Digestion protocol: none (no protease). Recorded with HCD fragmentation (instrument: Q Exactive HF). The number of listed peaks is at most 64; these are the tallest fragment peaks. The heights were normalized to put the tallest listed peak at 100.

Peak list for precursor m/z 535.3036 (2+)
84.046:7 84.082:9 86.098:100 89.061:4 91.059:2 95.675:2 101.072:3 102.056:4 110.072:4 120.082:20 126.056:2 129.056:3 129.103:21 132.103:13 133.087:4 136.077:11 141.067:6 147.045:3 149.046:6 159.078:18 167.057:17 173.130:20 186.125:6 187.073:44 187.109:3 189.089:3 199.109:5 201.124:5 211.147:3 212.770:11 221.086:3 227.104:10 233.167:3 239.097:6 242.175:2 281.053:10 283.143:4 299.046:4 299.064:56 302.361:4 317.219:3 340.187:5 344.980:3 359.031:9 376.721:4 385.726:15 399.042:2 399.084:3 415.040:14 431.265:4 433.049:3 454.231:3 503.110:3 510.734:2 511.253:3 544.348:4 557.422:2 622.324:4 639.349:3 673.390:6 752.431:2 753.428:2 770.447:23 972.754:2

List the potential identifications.
GELPEINGKL - secure

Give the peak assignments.
mz,ion
132.103,y1
317.219,y3
431.265,y4
544.348,y5
673.390,y6
770.447,y7
385.726,y7++
187.073,b2
752.431,y7-H2O
753.428,y7-NH3
376.721,y7-H2O++
159.078,a2
186.125,internal GK
199.109,internal PE-CO
211.147,internal LP
227.104,internal PE
340.187,internal ELP
454.231,internal PEIN
511.253,internal PEING
639.349,internal PEINGK
84.046,E-H2O immonium
84.082,K-NH3 immonium
86.098,L/I immonium
102.056,E immonium